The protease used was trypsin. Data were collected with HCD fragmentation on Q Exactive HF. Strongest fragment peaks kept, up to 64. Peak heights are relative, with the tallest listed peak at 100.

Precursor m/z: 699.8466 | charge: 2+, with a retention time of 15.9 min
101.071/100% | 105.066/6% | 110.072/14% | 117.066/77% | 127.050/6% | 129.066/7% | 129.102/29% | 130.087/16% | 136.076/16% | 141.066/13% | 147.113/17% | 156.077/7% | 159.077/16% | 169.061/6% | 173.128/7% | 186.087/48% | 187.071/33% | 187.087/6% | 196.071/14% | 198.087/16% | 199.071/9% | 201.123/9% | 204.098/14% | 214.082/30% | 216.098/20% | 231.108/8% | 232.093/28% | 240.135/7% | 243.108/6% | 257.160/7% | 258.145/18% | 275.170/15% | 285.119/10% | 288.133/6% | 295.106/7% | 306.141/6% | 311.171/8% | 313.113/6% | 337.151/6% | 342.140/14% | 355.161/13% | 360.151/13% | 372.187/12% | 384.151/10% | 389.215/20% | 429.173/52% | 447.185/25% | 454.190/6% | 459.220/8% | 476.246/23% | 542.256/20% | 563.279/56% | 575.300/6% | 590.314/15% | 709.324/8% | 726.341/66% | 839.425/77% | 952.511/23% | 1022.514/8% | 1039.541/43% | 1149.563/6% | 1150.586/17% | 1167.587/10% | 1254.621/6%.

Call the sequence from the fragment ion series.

For precursor m/z 699.8466 and charge 2+: neutral mass 1397.679 Da.

y ladder as read from the C-terminus, with water plus a proton (19.018) as the base:
y1 147.113: +128.095 = K
y2 275.170: +128.057 = Q
y3 389.215: +114.045 = N
y4 476.246: +87.031 = S
y5 563.279: +87.033 = S
y6 726.341: +163.062 = Y
y7 839.425: +113.084 = L/I
y8 952.511: +113.086 = L/I
y9 1039.541: +87.030 = S
y11 1254.621: +215.080 = a gap that could be N + T, or Q + S
Step from the last y ion to MH+: 144.06 = S with the terminal +57.02

b series, read from the N-terminus, starting from a proton (1.007):
b2 232.093: +231.086 = a gap that could be A + C(+57.02)
b3 360.151: +128.058 = Q
b4 447.185: +87.034 = S

The complement of y 1254.621 lies 87.02 from b 232.093: S

So the match is (cam)-SSQSLLYSSNQK, and its mass works out to 1397.679 Da. The masses do not tell L from I, so that choice is not read from the ladders.

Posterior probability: 0.90
Interpreted peaks:
immonium Q	101.071
a1	117.066
y1-H2O	129.102
y1-NH3	130.087
immonium Y	136.076
y1	147.113
int(SL-CO)	173.128
int(SQ-H2O)	198.087
int(SL)	201.123
a2	204.098
b2-H2O	214.082
int(SQ)	216.098
b2	232.093
int(NQ)	243.108
y2-H2O	257.160
y2-NH3	258.145
y2	275.170
b3-H2O	342.140
y6-NH3(2+)	355.161
b3	360.151
y3-NH3	372.187
y3	389.215
b4-H2O	429.173
b4	447.185
y4-NH3	459.220
y4	476.246
b5-H2O	542.256
y5	563.279
y10-H2O(2+)	575.300
y6	726.341
y7	839.425
y8	952.511
y9-NH3	1022.514
y9	1039.541
y11	1254.621